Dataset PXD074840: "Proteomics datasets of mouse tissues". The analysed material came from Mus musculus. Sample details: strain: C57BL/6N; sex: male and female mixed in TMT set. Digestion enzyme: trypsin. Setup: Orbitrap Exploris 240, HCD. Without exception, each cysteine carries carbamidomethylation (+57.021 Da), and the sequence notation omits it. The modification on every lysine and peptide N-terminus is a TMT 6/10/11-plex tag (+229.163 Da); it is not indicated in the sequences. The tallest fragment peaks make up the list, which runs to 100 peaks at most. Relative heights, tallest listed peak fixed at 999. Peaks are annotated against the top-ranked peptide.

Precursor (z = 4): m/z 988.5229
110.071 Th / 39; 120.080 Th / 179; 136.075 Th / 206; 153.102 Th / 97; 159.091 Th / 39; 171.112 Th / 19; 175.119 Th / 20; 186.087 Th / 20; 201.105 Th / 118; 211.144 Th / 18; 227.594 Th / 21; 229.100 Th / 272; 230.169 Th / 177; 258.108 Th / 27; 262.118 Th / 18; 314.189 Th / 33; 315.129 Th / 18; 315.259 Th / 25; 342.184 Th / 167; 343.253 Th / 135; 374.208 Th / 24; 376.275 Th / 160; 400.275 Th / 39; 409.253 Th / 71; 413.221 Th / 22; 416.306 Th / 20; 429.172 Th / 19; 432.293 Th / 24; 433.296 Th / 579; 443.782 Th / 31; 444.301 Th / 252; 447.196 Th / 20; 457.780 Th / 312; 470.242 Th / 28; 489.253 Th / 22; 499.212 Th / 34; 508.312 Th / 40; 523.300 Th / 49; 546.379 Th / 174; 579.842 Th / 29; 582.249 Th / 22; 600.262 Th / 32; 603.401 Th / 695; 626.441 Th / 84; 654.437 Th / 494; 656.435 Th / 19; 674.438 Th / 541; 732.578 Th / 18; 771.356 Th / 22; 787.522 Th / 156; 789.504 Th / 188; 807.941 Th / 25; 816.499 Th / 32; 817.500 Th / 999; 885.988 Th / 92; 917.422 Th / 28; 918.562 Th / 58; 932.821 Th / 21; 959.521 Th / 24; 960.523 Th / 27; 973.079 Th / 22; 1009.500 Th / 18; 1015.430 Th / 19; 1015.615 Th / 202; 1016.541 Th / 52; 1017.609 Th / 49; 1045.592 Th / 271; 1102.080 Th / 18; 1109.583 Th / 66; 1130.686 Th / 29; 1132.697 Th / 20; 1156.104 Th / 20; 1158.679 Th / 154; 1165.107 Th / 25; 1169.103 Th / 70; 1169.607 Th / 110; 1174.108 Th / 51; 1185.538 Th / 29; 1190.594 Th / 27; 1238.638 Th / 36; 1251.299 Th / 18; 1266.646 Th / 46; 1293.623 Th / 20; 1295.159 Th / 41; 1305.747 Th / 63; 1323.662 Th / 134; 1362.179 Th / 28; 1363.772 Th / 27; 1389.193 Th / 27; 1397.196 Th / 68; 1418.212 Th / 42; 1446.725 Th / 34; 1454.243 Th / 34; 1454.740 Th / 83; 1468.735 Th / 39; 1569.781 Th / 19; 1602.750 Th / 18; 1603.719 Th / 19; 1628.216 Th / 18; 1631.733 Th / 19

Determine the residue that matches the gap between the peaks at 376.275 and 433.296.
The difference is 57.021, which corresponds to glycine (G), residue mass 57.021.

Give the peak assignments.
376.275 [y1 +K], 433.296 [y2 +G], 546.379 [y3 +L], 603.401 [y4 +G], 674.438 [y5 +A], 787.522 [y6 +I], 918.562 [y7 +M], 1015.615 [y8 +P], 508.312 [y8++], 807.941 [y14++], 885.988 [y15++ +R], 959.521 [y16++ +F], 1016.541 [y17++ +N], 1109.583 [y18++ +W], 1174.108 [y19++ +E], 1266.646 [y21++ +GQ], 1295.159 [y22++ +G], 1323.662 [y23++ +G], 1397.196 [y24++ +F], 343.253 [b1 +L], 444.301 [b2 +T], 654.437 [b4 +PL], 817.500 [b5 +Y], 1045.592 [b7 +PM], 1158.679 [b8 +L], 1305.747 [b9 +F], 1169.103 [b18++], 1418.212 [b23++], 1468.735 [b24++ +T], 1165.107 [y19-H2O++], 315.259 [a1], 416.306 [a2], 626.441 [a4], 789.504 [a5], 1130.686 [a8], 171.112 [internal GL], 186.087 [internal GQ], 201.105 [internal PM-CO], 211.144 [internal PL], 229.100 [internal PM], 258.108 [internal QE], 262.118 [internal NF], 315.129 [internal GQE], 342.184 [internal PML], 374.208 [internal PLY], 413.221 [internal PMIA], 470.242 [internal PMIAG], 489.253 [internal PMLF], 499.212 [internal PGTEN], 600.262 [internal PGTENT], 120.080 [Imm-F], 136.075 [Imm-Y], 159.091 [Imm-W], 230.169 [whole tag], 1169.607 [b18++ isotope]

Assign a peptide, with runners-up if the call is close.
LTPLYPMLFGGGQEWNFRPGTENTPMIAGLGK
Match probability: 99%

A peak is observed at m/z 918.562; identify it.
Ion: y7. m/z: 918.562. Corresponds to the last 7 residues (MIAGLGK), charge 1+.